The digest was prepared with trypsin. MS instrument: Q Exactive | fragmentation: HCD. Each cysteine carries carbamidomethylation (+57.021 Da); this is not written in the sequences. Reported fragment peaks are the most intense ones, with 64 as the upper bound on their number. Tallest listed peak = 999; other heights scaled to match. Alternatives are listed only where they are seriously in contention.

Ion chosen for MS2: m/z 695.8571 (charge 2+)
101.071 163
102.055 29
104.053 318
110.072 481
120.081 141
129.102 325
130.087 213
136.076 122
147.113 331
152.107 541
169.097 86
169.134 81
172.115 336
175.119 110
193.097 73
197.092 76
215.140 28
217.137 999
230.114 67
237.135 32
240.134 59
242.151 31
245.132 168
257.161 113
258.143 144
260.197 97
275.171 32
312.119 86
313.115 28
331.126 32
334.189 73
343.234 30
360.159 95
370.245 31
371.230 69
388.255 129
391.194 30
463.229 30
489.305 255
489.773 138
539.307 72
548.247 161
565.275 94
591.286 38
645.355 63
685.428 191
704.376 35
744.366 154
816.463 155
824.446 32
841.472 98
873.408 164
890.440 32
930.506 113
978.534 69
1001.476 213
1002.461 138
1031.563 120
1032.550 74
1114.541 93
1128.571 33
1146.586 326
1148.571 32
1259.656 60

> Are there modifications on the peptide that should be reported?
Yes, it bears crotonylation on K7.

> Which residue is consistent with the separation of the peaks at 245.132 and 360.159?
Here the gap is 115.027, a match for aspartate (D) with its residue mass of 115.027.

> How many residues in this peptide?
11 residues long.

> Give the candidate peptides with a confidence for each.
MLDTNMK(+68.03)TQLK, 99%

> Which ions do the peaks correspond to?
101.07 (imm Q) | 104.05 (imm M) | 129.10 (y1-H2O) | 130.09 (y1-NH3) | 147.11 (y1) | 217.14 (a2) | 230.11 (int. TQ) | 242.15 (int. QL) | 245.13 (b2) | 260.20 (y2) | 313.12 (int. DTN-H2O) | 331.13 (int. DTN) | 360.16 (b3) | 370.25 (y3-H2O) | 371.23 (y3-NH3) | 388.26 (y3) | 489.31 (y4) | 565.28 (y9-NH3²⁺) | 685.43 (y5) | 816.46 (y6) | 930.51 (y7) | 1031.56 (y8) | 1128.57 (y9-H2O) | 1146.59 (y9) | 1259.66 (y10)

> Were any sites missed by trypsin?
None.

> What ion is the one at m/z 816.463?
m/z 816.463: y6, the last 6 residues (MKTQLK), charge 1+.

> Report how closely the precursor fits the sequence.
The theoretical value, m/z 695.8571, yields a relative error of 0.0 ppm.

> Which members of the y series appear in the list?
y1, y2, y3, y4, y5, y6, y7, y8, y9 and y10.